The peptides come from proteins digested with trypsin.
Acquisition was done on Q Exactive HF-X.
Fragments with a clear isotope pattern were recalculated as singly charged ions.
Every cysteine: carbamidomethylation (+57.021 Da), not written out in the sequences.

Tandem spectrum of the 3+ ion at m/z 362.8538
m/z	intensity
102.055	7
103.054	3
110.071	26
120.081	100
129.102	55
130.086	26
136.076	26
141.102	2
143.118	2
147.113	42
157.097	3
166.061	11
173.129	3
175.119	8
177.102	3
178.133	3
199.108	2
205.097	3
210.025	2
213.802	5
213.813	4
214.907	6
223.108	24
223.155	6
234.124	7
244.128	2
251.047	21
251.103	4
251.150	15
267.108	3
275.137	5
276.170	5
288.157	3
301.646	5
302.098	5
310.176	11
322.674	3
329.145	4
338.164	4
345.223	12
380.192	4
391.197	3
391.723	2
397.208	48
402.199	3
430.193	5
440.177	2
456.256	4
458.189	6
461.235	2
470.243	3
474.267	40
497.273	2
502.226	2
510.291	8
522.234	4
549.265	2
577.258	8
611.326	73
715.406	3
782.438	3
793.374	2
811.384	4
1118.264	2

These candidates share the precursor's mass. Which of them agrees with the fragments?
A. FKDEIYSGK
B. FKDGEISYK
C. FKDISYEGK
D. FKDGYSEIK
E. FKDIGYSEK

B fits best.

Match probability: 0.99
Peak assignments:
147.113  y1 +K
310.176  y2 +Y
397.208  y3 +S
199.108  y3++
510.291  y4 +I
811.384  y7 +DGE
470.243  y8++ +K
276.170  b2 +FK
391.197  b3 +D
577.258  b5 +GE
129.102  y1-H2O
130.086  y1-NH3
793.374  y7-H2O
461.235  y8-H2O++
380.192  b7-H2O++
549.265  a5
223.108  internal SY-CO
244.128  internal KD
251.103  internal SY
302.098  internal DGE
430.193  internal KDGE
102.055  immonium E
120.081  immonium F
136.076  immonium Y